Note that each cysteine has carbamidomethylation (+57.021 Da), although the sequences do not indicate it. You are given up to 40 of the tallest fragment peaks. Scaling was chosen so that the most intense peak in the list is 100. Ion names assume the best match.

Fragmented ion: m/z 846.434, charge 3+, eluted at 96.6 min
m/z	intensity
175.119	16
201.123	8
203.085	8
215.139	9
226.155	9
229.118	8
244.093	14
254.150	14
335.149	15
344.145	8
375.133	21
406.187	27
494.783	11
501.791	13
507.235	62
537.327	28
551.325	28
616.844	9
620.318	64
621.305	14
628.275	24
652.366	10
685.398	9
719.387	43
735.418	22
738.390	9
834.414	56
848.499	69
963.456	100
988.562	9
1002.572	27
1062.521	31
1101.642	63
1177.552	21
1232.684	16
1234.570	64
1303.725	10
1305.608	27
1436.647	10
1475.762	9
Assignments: 175.119 (y1 +R) | 335.149 (y2 +C) | 406.187 (y3 +A) | 507.235 (y4 +T) | 620.318 (y5 +I) | 719.387 (y6 +V) | 834.414 (y7 +D) | 963.456 (y8 +E) | 1062.521 (y9 +V) | 1177.552 (y10 +D) | 1234.570 (y11 +G) | 1305.608 (y12 +A) | 1436.647 (y13 +M) | 735.418 (b7) | 848.499 (b8 +L) | 1002.572 (b10 +PG) | 501.791 (b10(2+)) | 1101.642 (b11 +V) | 551.325 (b11(2+)) | 1232.684 (b12 +M) | 616.844 (b12(2+)) | 1303.725 (b13 +A) | 652.366 (b13(2+)) | 1475.762 (b15 +GD) | 738.390 (b15(2+)) | 201.123 (internal TV) | 203.085 (internal MA) | 215.139 (internal LT) | 229.118 (internal VE) | 244.093 (internal AGD) | 254.150 (internal PGV) | 344.145 (internal DVE) | 375.133 (internal MAGD)
Top candidate: IGLTVHNLPGVMAGDVEDVITACR (confidence 0.98)
Modifications: only the fixed ones
Share of listed intensity explained: 90%
Bonds covered: 16 of 23
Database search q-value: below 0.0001

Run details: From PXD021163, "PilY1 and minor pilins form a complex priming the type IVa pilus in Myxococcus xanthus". Species: Myxococcus xanthus DK 1622. Digestion: trypsin. Tandem mass spectra were obtained on Q Exactive.